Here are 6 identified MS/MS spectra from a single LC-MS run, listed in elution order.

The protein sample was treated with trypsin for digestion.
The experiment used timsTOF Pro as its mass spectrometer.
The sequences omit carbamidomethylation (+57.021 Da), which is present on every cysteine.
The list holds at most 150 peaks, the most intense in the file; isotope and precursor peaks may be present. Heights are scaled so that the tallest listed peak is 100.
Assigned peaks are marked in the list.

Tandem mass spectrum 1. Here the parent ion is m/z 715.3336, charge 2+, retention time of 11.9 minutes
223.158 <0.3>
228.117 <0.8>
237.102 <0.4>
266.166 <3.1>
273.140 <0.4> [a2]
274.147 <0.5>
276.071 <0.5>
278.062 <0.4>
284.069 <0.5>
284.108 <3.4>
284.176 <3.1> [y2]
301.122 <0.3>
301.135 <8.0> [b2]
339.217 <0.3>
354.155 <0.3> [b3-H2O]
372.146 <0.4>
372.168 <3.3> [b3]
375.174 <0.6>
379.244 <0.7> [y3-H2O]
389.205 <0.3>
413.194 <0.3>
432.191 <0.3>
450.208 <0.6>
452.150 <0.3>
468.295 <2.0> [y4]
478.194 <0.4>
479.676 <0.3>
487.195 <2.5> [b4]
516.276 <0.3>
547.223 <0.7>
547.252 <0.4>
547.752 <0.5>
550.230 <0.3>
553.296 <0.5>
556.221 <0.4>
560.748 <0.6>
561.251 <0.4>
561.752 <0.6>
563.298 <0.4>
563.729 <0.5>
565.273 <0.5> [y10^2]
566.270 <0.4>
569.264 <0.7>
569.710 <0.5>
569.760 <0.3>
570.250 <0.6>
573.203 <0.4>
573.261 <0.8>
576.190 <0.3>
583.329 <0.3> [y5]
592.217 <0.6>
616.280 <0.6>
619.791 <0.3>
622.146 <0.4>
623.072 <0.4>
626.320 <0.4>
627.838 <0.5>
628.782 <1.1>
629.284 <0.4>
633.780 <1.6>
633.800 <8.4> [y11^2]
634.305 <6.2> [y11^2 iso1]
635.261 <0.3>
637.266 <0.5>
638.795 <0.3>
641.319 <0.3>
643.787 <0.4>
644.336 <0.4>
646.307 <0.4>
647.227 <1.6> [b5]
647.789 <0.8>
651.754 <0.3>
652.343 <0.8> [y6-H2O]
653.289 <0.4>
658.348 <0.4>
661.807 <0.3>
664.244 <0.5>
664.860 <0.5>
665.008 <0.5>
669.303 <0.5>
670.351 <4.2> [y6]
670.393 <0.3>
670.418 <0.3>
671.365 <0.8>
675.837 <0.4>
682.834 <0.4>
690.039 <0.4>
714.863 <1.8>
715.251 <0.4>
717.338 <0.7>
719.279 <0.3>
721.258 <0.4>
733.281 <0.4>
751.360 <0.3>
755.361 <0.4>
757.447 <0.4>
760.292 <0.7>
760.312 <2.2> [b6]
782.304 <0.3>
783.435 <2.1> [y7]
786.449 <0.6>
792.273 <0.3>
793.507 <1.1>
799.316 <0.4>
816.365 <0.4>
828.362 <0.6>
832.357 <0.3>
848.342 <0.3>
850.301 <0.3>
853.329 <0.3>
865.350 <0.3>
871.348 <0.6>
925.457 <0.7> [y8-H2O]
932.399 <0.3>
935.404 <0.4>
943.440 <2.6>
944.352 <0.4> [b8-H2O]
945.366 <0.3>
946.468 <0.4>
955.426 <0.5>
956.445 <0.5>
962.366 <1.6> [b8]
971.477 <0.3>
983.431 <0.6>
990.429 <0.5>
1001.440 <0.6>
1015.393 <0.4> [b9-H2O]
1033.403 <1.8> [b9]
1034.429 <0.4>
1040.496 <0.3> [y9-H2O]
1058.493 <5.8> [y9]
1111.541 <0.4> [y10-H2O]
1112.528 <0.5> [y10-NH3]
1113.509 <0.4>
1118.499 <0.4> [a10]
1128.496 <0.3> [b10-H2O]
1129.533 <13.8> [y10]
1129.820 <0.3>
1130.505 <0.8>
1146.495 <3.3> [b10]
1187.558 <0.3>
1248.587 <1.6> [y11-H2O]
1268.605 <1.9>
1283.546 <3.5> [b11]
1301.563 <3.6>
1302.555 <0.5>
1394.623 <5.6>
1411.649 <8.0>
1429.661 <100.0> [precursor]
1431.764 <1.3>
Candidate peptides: {"YHADCISDALHK": "99%"}

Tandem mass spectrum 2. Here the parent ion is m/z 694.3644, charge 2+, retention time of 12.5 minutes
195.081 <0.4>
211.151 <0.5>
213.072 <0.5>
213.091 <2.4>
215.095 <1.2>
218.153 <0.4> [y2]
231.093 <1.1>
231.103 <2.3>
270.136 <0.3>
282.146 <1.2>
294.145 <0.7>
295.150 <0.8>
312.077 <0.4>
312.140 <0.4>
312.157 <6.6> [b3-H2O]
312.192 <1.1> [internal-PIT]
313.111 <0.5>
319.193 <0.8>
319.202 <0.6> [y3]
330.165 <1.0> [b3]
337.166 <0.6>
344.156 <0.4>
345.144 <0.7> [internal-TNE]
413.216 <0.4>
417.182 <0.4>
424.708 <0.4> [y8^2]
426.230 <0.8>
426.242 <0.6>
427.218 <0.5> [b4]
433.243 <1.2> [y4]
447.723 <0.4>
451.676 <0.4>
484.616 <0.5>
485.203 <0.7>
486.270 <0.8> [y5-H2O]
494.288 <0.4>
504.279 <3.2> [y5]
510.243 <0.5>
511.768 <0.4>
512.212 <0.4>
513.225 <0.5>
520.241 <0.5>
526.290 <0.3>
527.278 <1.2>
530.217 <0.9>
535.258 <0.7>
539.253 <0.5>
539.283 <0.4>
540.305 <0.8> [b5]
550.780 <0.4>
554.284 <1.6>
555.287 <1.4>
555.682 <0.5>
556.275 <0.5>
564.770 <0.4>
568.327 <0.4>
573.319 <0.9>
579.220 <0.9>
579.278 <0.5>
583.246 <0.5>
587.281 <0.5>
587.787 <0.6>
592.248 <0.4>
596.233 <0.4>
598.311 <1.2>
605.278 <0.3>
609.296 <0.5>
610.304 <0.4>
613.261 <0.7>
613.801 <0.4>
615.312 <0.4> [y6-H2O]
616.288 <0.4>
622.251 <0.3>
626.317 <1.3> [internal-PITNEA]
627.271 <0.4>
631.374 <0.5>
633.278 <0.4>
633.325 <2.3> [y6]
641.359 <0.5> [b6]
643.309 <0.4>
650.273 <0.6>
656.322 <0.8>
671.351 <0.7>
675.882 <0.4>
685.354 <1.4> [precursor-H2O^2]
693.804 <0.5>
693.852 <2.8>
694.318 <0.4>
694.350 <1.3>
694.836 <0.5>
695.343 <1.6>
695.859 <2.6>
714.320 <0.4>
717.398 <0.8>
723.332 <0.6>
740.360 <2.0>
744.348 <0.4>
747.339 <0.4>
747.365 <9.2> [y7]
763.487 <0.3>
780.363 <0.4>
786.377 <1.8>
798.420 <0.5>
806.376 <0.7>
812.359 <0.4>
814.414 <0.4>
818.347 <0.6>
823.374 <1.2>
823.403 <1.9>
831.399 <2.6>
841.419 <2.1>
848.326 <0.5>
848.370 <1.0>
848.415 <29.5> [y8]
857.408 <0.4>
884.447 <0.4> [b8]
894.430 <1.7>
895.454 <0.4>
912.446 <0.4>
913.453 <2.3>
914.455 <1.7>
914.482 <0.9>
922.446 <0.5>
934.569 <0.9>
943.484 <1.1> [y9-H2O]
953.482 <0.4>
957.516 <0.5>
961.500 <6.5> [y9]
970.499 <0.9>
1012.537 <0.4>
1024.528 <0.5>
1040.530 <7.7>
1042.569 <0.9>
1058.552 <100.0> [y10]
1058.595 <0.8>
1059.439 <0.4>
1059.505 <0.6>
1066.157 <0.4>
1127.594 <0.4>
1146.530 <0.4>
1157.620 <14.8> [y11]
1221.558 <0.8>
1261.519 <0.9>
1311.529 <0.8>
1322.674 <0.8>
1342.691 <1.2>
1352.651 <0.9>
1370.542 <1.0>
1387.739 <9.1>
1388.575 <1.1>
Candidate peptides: {"ETVPITNEANTAK": "99%"}

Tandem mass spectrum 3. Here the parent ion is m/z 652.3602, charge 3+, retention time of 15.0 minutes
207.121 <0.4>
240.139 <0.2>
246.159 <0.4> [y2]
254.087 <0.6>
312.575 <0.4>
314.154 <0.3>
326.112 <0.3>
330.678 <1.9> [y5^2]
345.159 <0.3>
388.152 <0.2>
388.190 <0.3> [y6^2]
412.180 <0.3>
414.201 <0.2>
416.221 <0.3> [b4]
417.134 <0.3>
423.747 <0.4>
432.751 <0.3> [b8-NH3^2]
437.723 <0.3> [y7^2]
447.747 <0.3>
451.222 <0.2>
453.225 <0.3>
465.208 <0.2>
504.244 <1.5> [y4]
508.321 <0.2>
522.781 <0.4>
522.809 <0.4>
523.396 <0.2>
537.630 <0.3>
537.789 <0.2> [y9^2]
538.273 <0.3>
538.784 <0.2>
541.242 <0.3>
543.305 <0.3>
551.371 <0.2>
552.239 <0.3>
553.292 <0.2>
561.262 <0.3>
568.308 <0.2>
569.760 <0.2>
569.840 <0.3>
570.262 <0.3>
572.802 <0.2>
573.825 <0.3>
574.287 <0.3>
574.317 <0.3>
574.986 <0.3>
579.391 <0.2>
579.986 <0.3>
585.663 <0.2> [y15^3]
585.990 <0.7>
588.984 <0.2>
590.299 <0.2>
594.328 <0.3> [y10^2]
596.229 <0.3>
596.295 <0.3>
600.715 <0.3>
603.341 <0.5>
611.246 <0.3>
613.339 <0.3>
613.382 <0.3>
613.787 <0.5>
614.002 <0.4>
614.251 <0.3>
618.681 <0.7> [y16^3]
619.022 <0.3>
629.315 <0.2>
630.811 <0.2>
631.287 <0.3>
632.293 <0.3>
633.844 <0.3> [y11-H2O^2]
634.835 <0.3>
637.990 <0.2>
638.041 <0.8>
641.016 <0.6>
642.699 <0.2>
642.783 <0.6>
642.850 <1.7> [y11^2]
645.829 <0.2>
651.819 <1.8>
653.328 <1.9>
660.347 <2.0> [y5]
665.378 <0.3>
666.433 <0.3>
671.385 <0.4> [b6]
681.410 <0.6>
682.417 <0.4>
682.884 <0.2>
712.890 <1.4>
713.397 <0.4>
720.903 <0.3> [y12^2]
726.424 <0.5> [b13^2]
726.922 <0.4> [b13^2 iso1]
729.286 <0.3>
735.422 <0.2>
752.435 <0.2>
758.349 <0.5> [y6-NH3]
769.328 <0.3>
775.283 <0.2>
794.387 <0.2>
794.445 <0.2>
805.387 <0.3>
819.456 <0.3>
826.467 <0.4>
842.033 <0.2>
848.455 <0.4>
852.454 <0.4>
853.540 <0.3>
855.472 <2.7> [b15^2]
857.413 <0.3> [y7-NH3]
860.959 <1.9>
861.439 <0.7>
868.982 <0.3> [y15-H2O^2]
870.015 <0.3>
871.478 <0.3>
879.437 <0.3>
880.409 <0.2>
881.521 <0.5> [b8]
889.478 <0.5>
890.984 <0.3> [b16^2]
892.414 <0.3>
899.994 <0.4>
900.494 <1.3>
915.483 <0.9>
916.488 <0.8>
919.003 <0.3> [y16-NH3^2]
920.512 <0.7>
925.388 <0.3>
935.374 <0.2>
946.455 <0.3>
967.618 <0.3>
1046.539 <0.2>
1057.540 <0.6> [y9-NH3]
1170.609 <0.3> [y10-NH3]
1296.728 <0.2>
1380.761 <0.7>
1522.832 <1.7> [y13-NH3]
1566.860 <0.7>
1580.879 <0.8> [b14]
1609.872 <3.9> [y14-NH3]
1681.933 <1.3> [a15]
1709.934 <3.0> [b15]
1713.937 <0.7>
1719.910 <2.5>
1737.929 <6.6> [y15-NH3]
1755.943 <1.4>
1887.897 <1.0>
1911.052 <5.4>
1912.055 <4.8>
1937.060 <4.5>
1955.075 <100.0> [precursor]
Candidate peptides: {"TVQSVRPILSVDREEAR": "90%"}

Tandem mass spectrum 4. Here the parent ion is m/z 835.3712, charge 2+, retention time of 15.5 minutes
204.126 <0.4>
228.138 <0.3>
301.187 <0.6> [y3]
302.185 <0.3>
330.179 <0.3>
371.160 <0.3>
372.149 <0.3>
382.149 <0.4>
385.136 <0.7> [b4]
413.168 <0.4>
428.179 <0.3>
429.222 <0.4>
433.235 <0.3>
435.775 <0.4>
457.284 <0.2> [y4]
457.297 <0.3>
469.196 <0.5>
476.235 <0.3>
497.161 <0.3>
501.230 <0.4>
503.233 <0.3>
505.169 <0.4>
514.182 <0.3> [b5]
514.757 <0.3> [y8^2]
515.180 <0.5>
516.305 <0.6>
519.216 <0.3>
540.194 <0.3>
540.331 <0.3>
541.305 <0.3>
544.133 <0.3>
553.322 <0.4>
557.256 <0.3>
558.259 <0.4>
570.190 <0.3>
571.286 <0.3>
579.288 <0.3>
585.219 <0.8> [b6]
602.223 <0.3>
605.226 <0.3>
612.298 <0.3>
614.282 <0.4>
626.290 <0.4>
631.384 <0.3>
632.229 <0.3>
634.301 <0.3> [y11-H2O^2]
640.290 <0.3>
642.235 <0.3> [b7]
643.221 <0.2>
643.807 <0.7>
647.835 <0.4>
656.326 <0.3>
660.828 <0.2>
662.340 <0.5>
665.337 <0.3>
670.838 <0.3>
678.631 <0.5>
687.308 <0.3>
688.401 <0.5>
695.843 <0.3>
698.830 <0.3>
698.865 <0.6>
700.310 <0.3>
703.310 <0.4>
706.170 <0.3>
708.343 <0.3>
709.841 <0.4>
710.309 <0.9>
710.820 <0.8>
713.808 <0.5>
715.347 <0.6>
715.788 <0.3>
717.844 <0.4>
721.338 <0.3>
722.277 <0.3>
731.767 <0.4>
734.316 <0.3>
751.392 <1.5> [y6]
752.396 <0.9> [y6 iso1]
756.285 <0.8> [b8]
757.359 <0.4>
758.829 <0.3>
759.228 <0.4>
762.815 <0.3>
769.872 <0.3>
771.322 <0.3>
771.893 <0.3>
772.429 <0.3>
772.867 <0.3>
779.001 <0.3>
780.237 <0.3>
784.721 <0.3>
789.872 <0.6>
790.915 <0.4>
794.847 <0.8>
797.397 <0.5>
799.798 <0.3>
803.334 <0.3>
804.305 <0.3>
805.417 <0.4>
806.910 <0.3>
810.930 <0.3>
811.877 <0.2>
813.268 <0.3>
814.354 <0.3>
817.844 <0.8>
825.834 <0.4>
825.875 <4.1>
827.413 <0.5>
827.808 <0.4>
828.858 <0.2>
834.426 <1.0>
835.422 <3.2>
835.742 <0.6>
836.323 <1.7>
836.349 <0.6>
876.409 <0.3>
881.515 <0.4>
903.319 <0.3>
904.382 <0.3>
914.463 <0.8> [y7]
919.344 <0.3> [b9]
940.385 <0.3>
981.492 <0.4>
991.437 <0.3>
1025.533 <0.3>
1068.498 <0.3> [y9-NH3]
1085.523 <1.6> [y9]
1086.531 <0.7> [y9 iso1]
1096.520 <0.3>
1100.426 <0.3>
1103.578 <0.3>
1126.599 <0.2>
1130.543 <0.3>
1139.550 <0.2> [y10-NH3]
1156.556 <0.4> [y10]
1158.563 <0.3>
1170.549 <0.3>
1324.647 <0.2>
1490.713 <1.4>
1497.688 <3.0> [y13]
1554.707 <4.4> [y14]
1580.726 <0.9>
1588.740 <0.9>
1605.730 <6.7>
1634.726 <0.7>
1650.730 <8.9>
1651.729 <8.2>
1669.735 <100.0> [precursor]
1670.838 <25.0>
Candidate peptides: {"DGPDEAGNYFM(+15.99)RPGK": "85%"}

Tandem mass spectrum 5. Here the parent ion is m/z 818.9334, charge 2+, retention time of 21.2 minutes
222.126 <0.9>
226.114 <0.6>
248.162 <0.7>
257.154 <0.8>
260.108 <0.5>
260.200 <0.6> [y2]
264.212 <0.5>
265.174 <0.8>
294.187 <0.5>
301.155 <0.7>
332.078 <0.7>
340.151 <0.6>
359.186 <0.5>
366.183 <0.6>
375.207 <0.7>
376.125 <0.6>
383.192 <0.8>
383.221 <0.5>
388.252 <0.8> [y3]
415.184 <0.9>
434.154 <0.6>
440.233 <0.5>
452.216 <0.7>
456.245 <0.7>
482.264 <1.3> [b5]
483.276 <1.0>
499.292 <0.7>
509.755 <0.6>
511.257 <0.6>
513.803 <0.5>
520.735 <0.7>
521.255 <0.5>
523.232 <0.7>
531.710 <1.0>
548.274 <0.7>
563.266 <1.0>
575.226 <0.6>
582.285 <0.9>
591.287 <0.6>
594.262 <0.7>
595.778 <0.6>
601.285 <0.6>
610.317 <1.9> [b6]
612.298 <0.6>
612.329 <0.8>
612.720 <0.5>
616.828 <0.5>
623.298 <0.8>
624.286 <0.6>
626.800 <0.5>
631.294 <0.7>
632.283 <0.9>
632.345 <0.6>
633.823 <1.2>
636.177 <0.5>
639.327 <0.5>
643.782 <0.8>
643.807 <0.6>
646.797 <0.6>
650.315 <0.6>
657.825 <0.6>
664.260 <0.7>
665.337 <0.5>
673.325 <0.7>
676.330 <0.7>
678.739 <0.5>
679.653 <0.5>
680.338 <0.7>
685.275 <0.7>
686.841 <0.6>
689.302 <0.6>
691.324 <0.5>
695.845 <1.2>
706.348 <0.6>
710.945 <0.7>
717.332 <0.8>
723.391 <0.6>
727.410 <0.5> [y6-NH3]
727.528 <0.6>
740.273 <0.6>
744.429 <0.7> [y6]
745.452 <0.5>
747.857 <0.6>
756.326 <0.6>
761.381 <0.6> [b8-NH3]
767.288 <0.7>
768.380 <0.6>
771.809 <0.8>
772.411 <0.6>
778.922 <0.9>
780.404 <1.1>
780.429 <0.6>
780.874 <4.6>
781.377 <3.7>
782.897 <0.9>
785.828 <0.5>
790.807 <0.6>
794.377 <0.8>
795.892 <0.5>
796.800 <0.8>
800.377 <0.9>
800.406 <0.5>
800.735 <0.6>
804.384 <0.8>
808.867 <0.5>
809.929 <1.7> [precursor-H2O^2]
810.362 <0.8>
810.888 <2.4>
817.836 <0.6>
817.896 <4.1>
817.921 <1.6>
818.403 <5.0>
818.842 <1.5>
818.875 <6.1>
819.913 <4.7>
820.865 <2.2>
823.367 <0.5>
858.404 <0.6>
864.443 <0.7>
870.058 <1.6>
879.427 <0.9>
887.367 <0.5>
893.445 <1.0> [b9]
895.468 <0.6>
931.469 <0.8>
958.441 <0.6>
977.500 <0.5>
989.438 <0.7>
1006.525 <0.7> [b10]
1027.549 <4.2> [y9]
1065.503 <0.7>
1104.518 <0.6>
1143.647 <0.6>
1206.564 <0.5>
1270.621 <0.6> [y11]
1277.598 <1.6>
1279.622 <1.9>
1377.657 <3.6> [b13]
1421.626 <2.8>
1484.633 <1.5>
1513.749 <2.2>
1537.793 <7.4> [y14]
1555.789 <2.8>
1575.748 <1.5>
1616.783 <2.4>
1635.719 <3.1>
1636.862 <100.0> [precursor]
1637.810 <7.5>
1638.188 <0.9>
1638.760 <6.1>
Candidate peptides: {"VPIGDQPADIENQIK": "90%"}

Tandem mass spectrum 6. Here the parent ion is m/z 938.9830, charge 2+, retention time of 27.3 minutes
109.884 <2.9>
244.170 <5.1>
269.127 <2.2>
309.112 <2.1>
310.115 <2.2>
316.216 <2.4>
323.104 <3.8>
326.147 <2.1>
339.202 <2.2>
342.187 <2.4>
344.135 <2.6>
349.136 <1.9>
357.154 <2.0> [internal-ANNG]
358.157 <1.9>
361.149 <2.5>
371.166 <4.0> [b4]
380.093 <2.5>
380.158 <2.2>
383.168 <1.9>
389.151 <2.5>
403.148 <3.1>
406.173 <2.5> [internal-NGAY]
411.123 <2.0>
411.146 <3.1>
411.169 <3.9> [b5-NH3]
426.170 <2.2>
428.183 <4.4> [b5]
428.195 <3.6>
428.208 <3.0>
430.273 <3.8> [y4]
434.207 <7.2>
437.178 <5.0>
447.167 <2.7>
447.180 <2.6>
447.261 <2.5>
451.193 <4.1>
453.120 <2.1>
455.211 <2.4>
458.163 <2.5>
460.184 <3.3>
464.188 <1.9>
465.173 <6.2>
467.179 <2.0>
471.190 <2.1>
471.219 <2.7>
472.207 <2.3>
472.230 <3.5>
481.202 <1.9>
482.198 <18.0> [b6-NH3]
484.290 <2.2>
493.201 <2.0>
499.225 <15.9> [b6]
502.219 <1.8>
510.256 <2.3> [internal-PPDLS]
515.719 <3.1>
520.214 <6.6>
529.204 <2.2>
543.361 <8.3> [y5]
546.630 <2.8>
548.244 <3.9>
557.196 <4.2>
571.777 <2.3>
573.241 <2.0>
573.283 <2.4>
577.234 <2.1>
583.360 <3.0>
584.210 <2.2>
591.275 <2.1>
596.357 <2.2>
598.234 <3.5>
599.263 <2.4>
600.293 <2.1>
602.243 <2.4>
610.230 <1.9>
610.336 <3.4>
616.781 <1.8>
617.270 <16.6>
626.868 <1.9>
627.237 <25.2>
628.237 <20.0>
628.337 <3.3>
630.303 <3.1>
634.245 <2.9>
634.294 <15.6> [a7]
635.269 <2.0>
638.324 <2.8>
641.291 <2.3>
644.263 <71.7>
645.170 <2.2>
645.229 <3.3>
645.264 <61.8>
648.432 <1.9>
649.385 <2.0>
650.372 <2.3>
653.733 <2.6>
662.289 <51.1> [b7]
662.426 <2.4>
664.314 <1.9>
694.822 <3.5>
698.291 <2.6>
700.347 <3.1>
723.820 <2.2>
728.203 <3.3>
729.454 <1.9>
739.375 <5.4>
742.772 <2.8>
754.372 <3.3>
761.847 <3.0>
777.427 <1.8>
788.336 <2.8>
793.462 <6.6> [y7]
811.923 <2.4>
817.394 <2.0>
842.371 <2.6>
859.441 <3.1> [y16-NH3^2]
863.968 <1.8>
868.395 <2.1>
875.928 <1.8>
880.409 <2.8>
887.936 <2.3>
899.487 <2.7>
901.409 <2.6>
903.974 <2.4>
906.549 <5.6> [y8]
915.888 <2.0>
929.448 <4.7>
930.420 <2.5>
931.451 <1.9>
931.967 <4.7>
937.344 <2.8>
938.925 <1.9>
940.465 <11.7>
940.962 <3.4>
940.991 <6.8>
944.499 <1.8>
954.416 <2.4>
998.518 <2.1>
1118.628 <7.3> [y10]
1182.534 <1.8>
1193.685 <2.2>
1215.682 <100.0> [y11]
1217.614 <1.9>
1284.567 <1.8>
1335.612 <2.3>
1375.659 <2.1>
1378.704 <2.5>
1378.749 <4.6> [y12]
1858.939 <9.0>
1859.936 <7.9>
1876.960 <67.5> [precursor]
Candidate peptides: {"AANNGAYPPDLSYIALAR": "99%"}